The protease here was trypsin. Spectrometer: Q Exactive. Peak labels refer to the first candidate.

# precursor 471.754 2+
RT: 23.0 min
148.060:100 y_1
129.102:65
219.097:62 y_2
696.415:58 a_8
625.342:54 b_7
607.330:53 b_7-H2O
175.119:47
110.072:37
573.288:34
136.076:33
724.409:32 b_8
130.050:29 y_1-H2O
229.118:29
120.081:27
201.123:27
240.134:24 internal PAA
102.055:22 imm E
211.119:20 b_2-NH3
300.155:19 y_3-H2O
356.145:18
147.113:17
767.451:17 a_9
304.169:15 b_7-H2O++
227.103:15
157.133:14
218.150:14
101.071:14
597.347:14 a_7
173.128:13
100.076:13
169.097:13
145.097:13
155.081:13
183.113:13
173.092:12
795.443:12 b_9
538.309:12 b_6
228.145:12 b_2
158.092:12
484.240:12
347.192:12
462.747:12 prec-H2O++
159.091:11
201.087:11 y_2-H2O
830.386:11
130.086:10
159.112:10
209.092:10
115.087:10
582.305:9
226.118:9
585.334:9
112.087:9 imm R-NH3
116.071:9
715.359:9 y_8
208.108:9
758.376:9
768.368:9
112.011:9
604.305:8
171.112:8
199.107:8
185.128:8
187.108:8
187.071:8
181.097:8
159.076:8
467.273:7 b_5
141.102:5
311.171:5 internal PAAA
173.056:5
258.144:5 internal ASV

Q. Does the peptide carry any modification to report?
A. No modification to report.

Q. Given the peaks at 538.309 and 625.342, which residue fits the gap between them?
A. The residue matching the gap of 87.033 is serine (S), residue mass 87.032.

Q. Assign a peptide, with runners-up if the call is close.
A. ARPAAASVAE
Certainty: 99%

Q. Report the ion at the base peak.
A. The m/z 148.060 peak is y_1, meaning the last residue (E), charge 1+.

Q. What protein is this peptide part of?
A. Uncharacterized AAA domain-containing protein ycf46 (Synpcc7942_0417, Q31R70), residues 487 to 496.

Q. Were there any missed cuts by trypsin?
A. No missed cleavages.

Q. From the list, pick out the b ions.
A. b2, b5, b6, b7, b8 and b9.